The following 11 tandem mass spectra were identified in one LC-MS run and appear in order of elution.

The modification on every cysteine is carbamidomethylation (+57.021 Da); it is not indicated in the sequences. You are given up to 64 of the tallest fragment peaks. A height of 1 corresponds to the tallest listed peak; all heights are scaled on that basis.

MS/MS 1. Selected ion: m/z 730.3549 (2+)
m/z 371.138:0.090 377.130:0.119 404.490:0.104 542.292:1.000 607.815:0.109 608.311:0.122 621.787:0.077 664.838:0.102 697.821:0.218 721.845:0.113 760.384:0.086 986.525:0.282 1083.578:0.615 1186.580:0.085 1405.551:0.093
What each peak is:
| m/z | ion |
|---|---|
| 986.525 | y9 |
| 1083.578 | y10 |
| 542.292 | y10++ |
| 607.815 | y11++ |
| 664.838 | y12++ |
| 377.130 | b3 |
| 721.845 | prec-NH3++ |
Possible peptides:
- MNMPPKEAQASQK (confidence 0.90)
Mods: none
Formula: C60H102N18O20S2
Precursor mass error: -0.5 ppm
Backbone bonds with an ion: 4 of 12

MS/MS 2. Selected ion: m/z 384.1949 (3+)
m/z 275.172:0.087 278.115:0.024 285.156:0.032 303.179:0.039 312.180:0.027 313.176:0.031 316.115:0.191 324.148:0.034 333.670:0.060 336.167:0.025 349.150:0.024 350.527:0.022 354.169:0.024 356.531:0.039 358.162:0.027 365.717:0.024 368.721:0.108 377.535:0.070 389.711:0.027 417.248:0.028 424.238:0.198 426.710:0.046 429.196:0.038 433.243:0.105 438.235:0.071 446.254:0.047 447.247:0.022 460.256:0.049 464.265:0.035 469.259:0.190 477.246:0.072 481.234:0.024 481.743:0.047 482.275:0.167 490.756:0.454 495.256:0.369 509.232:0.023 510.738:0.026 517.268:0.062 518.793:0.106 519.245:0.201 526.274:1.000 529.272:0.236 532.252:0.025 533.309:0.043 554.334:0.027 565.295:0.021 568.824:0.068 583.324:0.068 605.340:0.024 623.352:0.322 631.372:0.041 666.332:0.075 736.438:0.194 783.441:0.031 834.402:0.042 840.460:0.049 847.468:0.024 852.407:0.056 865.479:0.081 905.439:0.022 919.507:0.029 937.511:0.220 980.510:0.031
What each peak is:
| m/z | ion |
|---|---|
| 303.179 | y2 |
| 529.272 | y4 |
| 666.332 | y5 |
| 333.670 | y5++ |
| 852.407 | y6 |
| 426.710 | y6++ |
| 519.245 | y8++ |
| 834.402 | y6-H2O |
| 510.738 | y8-NH3++ |
Possible peptides:
- IGQWHPEQR (confidence 0.90)
Mods: none
Formula: C51H75N17O14
Precursor mass error: -4.4 ppm
Backbone bonds with an ion: 5 of 8
Probably co-isolated: VADELKGYGAK, charge 3, m/z 384.21; its peaks: y3 275.172, y4 438.235, y5 495.256, y6 623.352, y7 736.438, y8 865.479, y9 980.510

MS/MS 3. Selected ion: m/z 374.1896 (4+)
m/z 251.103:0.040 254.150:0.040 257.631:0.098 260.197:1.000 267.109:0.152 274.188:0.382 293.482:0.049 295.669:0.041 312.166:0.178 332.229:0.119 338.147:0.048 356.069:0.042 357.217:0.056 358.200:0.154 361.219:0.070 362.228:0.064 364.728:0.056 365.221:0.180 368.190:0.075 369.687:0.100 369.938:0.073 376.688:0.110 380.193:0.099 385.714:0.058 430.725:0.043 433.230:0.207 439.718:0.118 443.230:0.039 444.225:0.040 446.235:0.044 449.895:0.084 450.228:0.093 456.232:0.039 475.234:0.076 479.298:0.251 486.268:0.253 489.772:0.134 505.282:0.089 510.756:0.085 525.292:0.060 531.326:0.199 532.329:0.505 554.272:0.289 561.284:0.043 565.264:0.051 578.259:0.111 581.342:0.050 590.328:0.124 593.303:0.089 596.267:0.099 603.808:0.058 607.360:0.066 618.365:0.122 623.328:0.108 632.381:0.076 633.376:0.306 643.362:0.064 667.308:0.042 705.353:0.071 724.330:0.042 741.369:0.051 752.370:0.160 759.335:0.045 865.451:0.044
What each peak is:
| m/z | ion |
|---|---|
| 332.229 | y3 |
| 479.298 | y4 |
| 607.360 | y5 |
| 385.714 | y6++ |
| 443.230 | y7++ |
| 724.330 | b7 |
| 590.328 | y5-NH3 |
| 295.669 | y5-NH3++ |
| 369.687 | prec-H2O++++ |
| 369.938 | prec-NH3++++ |
Possible peptides:
- GAEHITDYQFGKK (confidence 0.90)
Mods: none
Formula: C67H100N18O21
Precursor mass error: -1.2 ppm
Backbone bonds with an ion: 5 of 12
Probably co-isolated: AAIIEHPDVR, charge 3, m/z 374.21; its peaks: y2 274.188, y4 486.268, y5 623.328, y6 752.370, y7 865.451

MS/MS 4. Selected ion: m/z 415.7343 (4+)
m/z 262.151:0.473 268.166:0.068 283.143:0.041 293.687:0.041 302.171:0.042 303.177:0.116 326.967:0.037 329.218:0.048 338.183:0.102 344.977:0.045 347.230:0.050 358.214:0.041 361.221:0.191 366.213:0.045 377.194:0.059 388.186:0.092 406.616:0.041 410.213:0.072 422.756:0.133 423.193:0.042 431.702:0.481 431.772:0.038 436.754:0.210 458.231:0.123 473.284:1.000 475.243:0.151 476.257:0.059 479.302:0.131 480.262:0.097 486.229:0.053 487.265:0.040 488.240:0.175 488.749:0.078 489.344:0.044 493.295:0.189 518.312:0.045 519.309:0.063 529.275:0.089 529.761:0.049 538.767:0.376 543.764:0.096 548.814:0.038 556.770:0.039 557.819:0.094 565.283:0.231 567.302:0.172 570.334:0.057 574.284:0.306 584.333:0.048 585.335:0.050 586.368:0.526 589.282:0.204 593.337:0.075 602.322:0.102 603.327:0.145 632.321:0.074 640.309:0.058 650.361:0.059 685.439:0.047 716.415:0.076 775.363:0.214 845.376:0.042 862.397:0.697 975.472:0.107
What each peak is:
| m/z | ion |
|---|---|
| 262.151 | y2 |
| 361.221 | y3 |
| 358.214 | y12++++ |
| 436.754 | b7++ |
| 493.295 | b8++ |
| 557.819 | b9++ |
| 593.337 | b10++ |
| 650.361 | b11++ |
| 529.275 | y5-NH3 |
| 548.814 | b9-H2O++ |
| 584.333 | b10-H2O++ |
Possible peptides:
- TERKPFLLEANVSR (confidence 0.90)
Mods: none
Formula: C73H122N22O22
Precursor mass error: -1.4 ppm
Backbone bonds with an ion: 7 of 13

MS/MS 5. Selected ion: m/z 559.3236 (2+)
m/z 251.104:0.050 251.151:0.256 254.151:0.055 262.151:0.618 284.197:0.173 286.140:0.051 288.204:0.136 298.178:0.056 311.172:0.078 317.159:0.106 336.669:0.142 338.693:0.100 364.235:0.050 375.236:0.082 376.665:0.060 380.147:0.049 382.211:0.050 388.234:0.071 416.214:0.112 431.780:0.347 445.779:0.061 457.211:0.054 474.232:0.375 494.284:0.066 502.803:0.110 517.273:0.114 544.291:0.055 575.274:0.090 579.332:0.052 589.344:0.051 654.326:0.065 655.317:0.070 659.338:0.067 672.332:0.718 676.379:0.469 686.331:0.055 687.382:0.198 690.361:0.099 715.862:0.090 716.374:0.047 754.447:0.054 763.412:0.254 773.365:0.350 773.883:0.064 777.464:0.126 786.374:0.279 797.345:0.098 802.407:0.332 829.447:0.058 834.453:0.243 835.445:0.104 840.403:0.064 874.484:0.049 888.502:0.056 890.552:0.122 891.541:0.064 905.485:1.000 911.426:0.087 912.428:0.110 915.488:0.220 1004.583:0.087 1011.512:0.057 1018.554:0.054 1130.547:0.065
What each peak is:
| m/z | ion |
|---|---|
| 579.332 | y5 |
| 676.379 | y6 |
| 338.693 | y6++ |
| 763.412 | y7 |
| 382.211 | y7++ |
| 834.453 | y8 |
| 905.485 | y9 |
| 284.197 | b3 |
Possible peptides:
- VIAASPGALYR (confidence 0.99)
Mods: none
Formula: C51H84N14O14
Precursor mass error: +3.1 ppm
Backbone bonds with an ion: 5 of 10
Probably co-isolated: HLLKDLGINPTPDSR, charge 3, m/z 559.31; its peaks: b2 251.151, y2 262.151, b3 364.235, y4 474.232, y6 672.332, b7 777.464, y7 786.374, b8 890.552

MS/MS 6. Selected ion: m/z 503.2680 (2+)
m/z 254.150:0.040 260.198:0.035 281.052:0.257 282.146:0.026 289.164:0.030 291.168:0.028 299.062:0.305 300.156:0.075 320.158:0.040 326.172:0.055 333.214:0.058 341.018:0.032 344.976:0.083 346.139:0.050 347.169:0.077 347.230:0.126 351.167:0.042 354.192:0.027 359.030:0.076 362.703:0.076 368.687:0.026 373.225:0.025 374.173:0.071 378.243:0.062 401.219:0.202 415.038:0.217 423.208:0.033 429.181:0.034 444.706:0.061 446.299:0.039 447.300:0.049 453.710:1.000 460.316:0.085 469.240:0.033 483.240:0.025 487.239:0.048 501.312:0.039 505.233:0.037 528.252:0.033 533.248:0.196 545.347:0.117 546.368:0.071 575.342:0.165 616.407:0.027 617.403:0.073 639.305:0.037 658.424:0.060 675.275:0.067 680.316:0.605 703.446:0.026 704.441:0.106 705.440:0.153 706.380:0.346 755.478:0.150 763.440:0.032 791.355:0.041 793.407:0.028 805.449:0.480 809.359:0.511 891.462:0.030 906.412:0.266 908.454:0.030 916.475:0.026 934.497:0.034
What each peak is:
| m/z | ion |
|---|---|
| 260.198 | y2 |
| 347.230 | y3 |
| 460.316 | y4 |
| 575.342 | y5 |
| 706.380 | y6 |
| 805.449 | y7 |
| 934.497 | y8 |
| 300.156 | b3 |
| 916.475 | y8-H2O |
| 282.146 | b3-H2O |
Possible peptides:
- AEVMDISLK (confidence 0.99)
Mods: none
Formula: C43H76N10O15S
Precursor mass error: +0.2 ppm
Backbone bonds with an ion: 7 of 8
Probably co-isolated: VPEFWDGR, charge 2, m/z 503.24; its peaks: b3 326.172, y3 347.169, y4 533.248, y5 680.316, y6 809.359, y7 906.412

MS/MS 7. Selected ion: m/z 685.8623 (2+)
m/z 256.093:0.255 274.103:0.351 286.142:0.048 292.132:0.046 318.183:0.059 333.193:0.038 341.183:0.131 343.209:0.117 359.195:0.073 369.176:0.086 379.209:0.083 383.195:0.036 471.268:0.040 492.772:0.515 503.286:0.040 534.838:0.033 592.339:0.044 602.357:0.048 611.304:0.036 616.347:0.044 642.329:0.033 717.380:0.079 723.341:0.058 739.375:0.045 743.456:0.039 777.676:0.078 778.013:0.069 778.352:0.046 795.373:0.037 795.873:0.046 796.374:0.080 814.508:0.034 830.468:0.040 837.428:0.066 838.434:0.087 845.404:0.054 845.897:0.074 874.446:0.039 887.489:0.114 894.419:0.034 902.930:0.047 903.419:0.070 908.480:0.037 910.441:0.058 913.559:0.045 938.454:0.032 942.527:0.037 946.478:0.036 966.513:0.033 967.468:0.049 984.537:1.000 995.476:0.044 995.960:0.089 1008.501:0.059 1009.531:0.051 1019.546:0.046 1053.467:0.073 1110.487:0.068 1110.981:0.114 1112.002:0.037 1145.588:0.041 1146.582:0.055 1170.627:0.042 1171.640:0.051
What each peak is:
| m/z | ion |
|---|---|
| 503.286 | y4 |
| 602.357 | y5 |
| 717.380 | y6 |
| 359.195 | y6++ |
| 830.468 | y7 |
| 887.489 | y8 |
| 984.537 | y9 |
| 492.772 | y9++ |
| 274.103 | b3 |
| 966.513 | y9-H2O |
| 256.093 | b3-H2O |
| 369.176 | b4-H2O |
| 286.142 | int(GLD) |
| 383.195 | int(PGLD) |
| 611.304 | int(PGLDVE) |
Possible peptides:
- ADSLPGLDVEQVK (confidence 0.99)
Mods: none
Formula: C59H99N15O22
Precursor mass error: +0.8 ppm
Backbone bonds with an ion: 7 of 12

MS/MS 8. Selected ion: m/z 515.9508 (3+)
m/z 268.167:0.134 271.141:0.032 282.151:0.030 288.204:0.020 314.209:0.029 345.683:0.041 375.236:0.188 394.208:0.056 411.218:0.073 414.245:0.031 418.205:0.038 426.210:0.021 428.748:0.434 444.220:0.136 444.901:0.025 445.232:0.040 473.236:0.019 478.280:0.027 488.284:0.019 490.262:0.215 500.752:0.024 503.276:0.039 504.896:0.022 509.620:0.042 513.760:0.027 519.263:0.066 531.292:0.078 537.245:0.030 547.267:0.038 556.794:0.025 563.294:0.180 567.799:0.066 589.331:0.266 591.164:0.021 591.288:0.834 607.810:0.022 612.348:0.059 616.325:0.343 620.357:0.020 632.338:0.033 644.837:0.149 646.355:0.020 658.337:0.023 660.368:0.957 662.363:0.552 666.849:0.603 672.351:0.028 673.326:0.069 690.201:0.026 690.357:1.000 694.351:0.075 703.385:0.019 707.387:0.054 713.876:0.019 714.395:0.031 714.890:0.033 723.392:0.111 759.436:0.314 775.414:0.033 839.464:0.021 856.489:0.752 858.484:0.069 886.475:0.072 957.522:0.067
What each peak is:
| m/z | ion |
|---|---|
| 288.204 | y2 |
| 375.236 | y3 |
| 490.262 | y4 |
| 589.331 | y5 |
| 660.368 | y6 |
| 759.436 | y7 |
| 856.489 | y8 |
| 428.748 | y8++ |
| 478.280 | y9++ |
| 444.220 | b4 |
| 591.288 | b5 |
| 690.357 | b6 |
| 345.683 | b6++ |
| 394.208 | b7++ |
| 886.475 | b8 |
| 957.522 | b9 |
| 473.236 | y4-NH3 |
| 839.464 | y8-NH3 |
| 426.210 | b4-H2O |
| 672.351 | b6-H2O |
| 673.326 | b6-NH3 |
| 563.294 | a5 |
| 662.363 | a6 |
| 858.484 | a8 |
| 268.167 | int(PVA) |
Possible peptides:
- RGETFVPVAVDSLR (confidence 0.99)
Mods: none
Formula: C68H112N20O21
Precursor mass error: -0.3 ppm
Backbone bonds with an ion: 9 of 13

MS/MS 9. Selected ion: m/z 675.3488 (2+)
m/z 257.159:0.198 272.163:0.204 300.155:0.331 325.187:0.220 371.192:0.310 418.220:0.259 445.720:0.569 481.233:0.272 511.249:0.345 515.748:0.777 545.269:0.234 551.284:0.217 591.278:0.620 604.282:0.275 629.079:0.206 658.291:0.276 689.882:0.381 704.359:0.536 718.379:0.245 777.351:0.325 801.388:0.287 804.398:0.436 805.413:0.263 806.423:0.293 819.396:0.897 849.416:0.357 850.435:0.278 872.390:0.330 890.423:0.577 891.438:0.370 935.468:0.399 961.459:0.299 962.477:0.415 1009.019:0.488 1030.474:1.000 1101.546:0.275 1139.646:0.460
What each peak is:
| m/z | ion |
|---|---|
| 371.192 | b4 |
| 591.278 | b6 |
| 704.359 | b7 |
| 819.396 | b8 |
| 890.423 | b9 |
| 961.459 | b10 |
| 801.388 | b8-H2O |
| 1030.474 | b11-H2O |
| 272.163 | int(SAL) |
| 300.155 | int(IDA) |
Possible peptides:
- LAADGYIDAASALV (confidence 0.90)
Mods: none
Formula: C60H96N14O21
Precursor mass error: -3.3 ppm
Backbone bonds with an ion: 6 of 13

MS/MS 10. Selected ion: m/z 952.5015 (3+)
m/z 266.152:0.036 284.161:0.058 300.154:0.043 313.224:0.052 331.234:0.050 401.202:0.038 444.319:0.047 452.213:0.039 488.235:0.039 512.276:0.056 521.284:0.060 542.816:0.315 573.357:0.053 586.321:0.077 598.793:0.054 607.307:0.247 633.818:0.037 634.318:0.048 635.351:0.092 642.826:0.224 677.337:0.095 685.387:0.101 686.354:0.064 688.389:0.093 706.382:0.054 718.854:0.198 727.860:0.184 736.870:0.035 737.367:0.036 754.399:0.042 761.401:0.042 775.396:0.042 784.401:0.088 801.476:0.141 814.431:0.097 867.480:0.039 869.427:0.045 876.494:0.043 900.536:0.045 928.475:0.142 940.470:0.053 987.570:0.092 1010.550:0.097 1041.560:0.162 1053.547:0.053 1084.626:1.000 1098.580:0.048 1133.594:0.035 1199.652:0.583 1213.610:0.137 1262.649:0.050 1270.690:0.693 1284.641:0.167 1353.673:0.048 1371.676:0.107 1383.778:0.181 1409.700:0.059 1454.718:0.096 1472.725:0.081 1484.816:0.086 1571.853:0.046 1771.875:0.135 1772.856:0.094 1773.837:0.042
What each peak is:
| m/z | ion |
|---|---|
| 331.234 | y3 |
| 444.319 | y4 |
| 573.357 | y5 |
| 688.389 | y6 |
| 801.476 | y7 |
| 900.536 | y8 |
| 987.570 | y9 |
| 1084.626 | y10 |
| 542.816 | y10++ |
| 1199.652 | y11 |
| 1270.690 | y12 |
| 1383.778 | y13 |
| 1484.816 | y14 |
| 1571.853 | y15 |
| 313.224 | b3 |
| 586.321 | b6 |
| 685.387 | b7 |
| 814.431 | b8 |
| 928.475 | b9 |
| 1041.560 | b10 |
| 521.284 | b10++ |
| 1098.580 | b11 |
| 1213.610 | b12 |
| 607.307 | b12++ |
| 1284.641 | b13 |
| 642.826 | b13++ |
| 1371.676 | b14 |
| 1472.725 | b15 |
| 736.870 | b15++ |
| 1771.875 | b18 |
| 512.276 | b10-H2O++ |
| 598.793 | b12-NH3++ |
| 633.818 | b13-H2O++ |
| 634.318 | b13-NH3++ |
| 1353.673 | b14-H2O |
| 677.337 | b14-H2O++ |
| 1454.718 | b15-H2O |
| 727.860 | b15-H2O++ |
| 784.401 | b16-H2O++ |
| 266.152 | int(PSV-H2O) |
| 284.161 | int(PSV) |
| 300.154 | int(LAD) |
| 401.202 | int(TLAD) |
| 737.367 | b15++ isotope |
Possible peptides:
- KIASGEVENLGDASTLADPSVLDELLAK (confidence 0.99)
Mods: none
Formula: C123H207N31O46
Precursor mass error: +0.5 ppm
Backbone bonds with an ion: 21 of 27

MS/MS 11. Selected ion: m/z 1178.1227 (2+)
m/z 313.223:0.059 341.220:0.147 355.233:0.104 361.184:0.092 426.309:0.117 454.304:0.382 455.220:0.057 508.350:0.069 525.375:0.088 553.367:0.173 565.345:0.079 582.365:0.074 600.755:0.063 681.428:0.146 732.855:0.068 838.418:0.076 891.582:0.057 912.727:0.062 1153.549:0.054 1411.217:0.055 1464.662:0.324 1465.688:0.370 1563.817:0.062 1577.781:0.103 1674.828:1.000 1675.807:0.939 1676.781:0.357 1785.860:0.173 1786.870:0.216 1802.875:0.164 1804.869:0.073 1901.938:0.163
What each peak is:
| m/z | ion |
|---|---|
| 361.184 | y3 |
| 1464.662 | y14 |
| 732.855 | y14++ |
| 1577.781 | y15 |
| 1674.828 | y16 |
| 1802.875 | y17 |
| 1901.938 | y18 |
| 341.220 | b4 |
| 454.304 | b5 |
| 553.367 | b6 |
| 681.428 | b7 |
| 891.582 | b9 |
| 1785.860 | y17-NH3 |
| 313.223 | a4 |
| 426.309 | a5 |
| 525.375 | a6 |
| 355.233 | int(AGLL) |
| 1786.870 | y17-NH3 isotope |
Possible peptides:
- VAGLLVQPLPSADMEAFAALGER (confidence 0.90)
Mods: none
Formula: C105H171N27O32S
Precursor mass error: +0.2 ppm
Backbone bonds with an ion: 7 of 22

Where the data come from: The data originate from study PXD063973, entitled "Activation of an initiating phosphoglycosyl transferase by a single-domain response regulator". Sample source (organism): Myxococcus xanthus DK 1622. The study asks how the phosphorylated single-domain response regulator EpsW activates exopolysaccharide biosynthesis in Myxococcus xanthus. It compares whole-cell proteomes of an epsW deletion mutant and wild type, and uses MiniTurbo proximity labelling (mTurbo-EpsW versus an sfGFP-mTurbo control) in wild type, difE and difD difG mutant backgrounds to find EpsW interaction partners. Sample conditions: strain: DK1622 background; material: cells. The proteins were cleaved with trypsin. Spectra were recorded on Orbitrap Exploris 480 using HCD fragmentation.